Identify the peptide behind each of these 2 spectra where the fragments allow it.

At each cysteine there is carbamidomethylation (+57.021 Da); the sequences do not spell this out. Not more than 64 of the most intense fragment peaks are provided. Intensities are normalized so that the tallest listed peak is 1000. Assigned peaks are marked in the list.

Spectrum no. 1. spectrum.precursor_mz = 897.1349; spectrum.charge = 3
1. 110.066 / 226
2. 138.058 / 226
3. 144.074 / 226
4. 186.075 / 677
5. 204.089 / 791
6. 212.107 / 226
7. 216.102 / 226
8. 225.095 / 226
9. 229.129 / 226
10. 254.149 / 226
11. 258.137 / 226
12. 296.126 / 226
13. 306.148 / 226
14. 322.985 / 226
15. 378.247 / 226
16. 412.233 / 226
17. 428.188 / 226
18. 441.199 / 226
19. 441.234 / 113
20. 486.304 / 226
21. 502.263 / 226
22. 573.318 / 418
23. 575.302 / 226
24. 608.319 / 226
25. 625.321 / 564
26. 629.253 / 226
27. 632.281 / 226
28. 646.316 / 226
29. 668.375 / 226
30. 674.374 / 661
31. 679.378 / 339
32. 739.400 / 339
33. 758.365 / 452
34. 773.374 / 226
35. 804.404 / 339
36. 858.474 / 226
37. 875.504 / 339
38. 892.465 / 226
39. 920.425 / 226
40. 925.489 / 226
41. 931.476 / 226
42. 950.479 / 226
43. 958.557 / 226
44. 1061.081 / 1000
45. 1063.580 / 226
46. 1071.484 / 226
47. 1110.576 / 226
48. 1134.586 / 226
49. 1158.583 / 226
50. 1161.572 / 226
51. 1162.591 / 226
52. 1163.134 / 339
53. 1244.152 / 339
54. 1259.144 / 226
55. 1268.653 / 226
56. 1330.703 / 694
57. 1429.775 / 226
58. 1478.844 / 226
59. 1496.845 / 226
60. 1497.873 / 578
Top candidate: no reliable match
Precursor neutral mass: 2688.383 Da

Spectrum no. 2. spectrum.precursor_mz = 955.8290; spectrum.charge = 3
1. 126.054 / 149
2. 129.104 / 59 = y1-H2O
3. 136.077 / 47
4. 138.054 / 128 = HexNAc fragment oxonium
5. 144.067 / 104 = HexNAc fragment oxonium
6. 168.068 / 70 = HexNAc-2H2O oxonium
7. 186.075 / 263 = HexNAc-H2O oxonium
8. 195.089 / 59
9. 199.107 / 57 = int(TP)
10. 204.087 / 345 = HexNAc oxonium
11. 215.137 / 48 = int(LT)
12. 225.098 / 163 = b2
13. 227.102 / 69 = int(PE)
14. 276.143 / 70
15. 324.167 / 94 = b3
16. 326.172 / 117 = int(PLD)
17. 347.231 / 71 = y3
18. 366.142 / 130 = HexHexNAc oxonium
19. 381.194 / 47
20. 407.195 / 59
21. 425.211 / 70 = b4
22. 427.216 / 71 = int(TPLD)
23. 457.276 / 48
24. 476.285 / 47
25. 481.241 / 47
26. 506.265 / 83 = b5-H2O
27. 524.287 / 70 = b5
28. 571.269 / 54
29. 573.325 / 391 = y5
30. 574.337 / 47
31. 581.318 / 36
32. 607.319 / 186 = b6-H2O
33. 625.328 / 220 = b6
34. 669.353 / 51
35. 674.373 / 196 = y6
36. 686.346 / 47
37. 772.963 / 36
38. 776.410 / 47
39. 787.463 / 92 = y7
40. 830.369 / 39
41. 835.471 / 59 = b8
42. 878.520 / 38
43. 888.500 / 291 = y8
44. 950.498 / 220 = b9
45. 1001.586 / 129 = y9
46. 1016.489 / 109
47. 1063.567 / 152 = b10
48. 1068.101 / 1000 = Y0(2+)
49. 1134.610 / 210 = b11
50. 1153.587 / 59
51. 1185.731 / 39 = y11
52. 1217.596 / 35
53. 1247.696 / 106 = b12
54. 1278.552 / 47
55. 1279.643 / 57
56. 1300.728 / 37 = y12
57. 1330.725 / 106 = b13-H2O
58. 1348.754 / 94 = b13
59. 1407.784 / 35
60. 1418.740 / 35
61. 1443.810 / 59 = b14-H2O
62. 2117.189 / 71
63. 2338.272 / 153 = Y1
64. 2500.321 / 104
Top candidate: HSVTVTPLDLALTITPEVTK with O-linked sugar of composition HexNAc2Hex2 (+730.264 Da); the site is not settled (90%)
Precursor neutral mass: 2864.465 Da

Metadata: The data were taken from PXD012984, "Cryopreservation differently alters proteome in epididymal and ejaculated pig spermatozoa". The origin of the sample is Sus scrofa domesticus. Sample details: material: spermatozoa. The digesting enzyme was trypsin. Measured on TripleTOF 5600.